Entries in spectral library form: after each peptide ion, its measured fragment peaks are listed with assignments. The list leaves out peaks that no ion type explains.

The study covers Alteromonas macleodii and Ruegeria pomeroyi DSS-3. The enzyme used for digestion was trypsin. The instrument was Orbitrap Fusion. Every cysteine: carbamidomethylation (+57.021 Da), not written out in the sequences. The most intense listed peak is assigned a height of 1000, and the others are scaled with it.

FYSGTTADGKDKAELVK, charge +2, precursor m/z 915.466
[228.097, 51] = internal SGT-H2O;[246.109, 62] = internal SGT;[246.181, 247] = y2;[251.102, 69] = internal YS;
[283.143, 1000] = a2;[311.138, 401] = b2;[359.264, 142] = y3;[398.170, 123] = b3;
[488.307, 78] = y4;[538.228, 46] = b5-H2O;[559.344, 89] = y5;[637.848, 58] = y12²⁺;
[639.273, 47] = b6-H2O;[687.442, 155] = y6;[710.310, 36] = b7-H2O;[716.885, 91] = y14²⁺;
[717.385, 102] = y14²⁺+i;[751.393, 84] = y15-H2O²⁺;[760.400, 340] = y15²⁺;[792.881, 35] = b15²⁺;
[802.466, 86] = y7;[841.932, 93] = y16²⁺;[842.432, 138] = y16²⁺+i;[906.463, 113] = parent-H2O²⁺;
[906.962, 140] = parent-H2O²⁺+i;[987.581, 289] = y9;[1102.608, 196] = y10;[1143.501, 57] = b11;
[1173.646, 191] = y11;[1274.681, 235] = y12;[1375.728, 83] = y13;[1432.764, 91] = y14;
[1471.662, 73] = b14;[1501.781, 39] = y15-H2O;[1519.793, 224] = y15;[1584.750, 59] = b15;
[1585.752, 72] = b15+i;[1683.820, 37] = b16
Assignment confidence: 0.99

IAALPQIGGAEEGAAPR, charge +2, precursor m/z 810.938
[157.133, 88] = a2;[175.119, 22] = y1;[183.149, 16] = internal LP-CO;[185.128, 406] = b2;
[198.123, 49] = internal PQ-CO;[211.144, 68] = internal LP;[226.118, 351] = internal PQ;[255.145, 28] = y2-NH3;
[256.165, 768] = b3;[272.171, 63] = y2;[282.181, 10] = internal ALP;[339.202, 136] = internal LPQ;
[341.254, 113] = a4;[343.208, 36] = y3;[353.218, 20] = internal AALP;[369.249, 50] = b4;
[396.224, 19] = internal PQIG;[452.287, 19] = internal LPQI;[471.267, 99] = y5;[566.367, 12] = a6;
[569.286, 28] = y12-H2O²⁺;[594.361, 41] = b6;[600.309, 61] = y6;[618.304, 61] = y13-NH3²⁺;
[626.817, 254] = y13²⁺;[683.360, 23] = y14²⁺;[729.351, 43] = y7;[800.387, 29] = y8;
[857.410, 95] = y9;[914.431, 487] = y10;[1027.515, 301] = y11;[1138.549, 35] = y12-NH3;
[1155.574, 66] = y12;[1234.624, 13] = y13-H2O;[1235.608, 28] = y13-NH3;[1252.627, 1000] = y13;
[1365.713, 19] = y14;[1436.746, 19] = y15
Assignment confidence: 0.99